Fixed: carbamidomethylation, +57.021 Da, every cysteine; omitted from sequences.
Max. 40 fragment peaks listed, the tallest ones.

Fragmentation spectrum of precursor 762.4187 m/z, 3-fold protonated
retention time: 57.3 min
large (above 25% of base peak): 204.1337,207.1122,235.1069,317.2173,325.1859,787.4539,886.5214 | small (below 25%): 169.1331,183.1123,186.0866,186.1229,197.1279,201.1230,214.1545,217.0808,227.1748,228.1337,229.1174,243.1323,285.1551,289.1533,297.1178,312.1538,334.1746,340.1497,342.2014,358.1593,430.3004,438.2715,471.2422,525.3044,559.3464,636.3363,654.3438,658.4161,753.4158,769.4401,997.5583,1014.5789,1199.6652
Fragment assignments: 204.1337 [y2], 317.2173 [y3], 430.3004 [y4], 559.3464 [y5], 658.4161 [y6], 787.4539 [y7], 886.5214 [y8], 1014.5789 [y9], 1199.6652 [y11], 235.1069 [b2], 334.1746 [b3], 186.1229 [y2-H2O], 769.4401 [y7-H2O], 997.5583 [y9-NH3], 207.1122 [a2], 169.1331 [int. VP-CO], 183.1123 [int. LS-H2O], 186.0866 [int. GQ], 197.1279 [int. VP], 201.1230 [int. LS], 217.0808 [int. SE], 227.1748 [int. LL], 228.1337 [int. VQ], 229.1174 [int. EV], 243.1323 [int. EL], 285.1551 [int. VGQ], 325.1859 [int. PVQ], 340.1497 [int. EVE-H2O], 342.2014 [int. VEL], 358.1593 [int. EVE], 438.2715 [int. PVQL], 471.2422 [int. EVEL], 525.3044 [int. PVQLS], 654.3438 [int. PVQLSE]
Peptide call: AYVPVQLSEVGQQVEVELLGK
Posterior probability: 0.99
PTMs: none; Elemental formula: C103H169N25O33; Calculated monoisotopic mass: 2284.2315 Da; Backbone bonds with an ion: 11 of 20; Observed mass: 2284.234 Da; Termini: one end was not made by the enzyme

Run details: Cleaved with trypsin. Note that fragmentation was by HCD.